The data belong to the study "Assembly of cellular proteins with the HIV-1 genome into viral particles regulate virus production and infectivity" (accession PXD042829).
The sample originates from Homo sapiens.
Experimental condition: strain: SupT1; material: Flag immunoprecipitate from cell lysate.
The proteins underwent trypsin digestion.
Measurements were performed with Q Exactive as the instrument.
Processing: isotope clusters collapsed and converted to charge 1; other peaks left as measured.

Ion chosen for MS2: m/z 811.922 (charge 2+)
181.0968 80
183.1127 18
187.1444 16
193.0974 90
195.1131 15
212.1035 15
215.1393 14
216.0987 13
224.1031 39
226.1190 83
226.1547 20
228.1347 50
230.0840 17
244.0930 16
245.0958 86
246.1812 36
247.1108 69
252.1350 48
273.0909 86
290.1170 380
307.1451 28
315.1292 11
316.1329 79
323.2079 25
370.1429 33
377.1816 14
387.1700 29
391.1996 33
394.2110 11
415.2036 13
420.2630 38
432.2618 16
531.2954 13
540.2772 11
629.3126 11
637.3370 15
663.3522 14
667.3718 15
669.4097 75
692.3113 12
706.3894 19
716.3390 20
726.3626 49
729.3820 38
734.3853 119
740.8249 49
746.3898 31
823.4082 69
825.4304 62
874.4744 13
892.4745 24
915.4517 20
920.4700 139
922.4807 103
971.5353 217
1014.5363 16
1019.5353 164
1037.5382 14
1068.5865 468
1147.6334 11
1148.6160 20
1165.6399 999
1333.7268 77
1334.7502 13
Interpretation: [+43.0058]-VM[+15.9949]PAPPPKENAWVK
Estimated confidence: very likely, 85%
Mods: carbamylation on the N-terminus and oxidation on M2
Elemental formula: C74H115N19O20S
Monoisotopic mass: 1621.8286 Da
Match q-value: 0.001
Taxon: Homo sapiens
Precursor neutral mass: 1621.829 Da
Stretches of unproven order: V1-M2, E9-A11, V13-K14
Assignments: 246.1812 (y2), 432.2618 (y3), 746.3898 (y6), 874.4744 (y7), 971.5353 (y8), 1068.5865 (y9), 1165.6399 (y10), 1333.7268 (y12), 667.3718 (y12 2+), 290.1170 (b2), 387.1700 (b3), 1147.6334 (y10-H2O), 1148.6160 (y10-NH3), 226.1190 (b2-CH4SO), 394.2110 (b4-CH4SO), 195.1131 (int. PP), 216.0987 (int. EN-CO), 226.1547 (int. PK), 244.0930 (int. EN), 245.0958 (int. M[+15.9949]P), 315.1292 (int. ENA), 316.1329 (int. M[+15.9949]PA), 323.2079 (int. PPK), 420.2630 (int. PPPK), 540.2772 (int. PKENA), 663.3522 (int. PPPKEN), 726.3626 (int. PKENAW)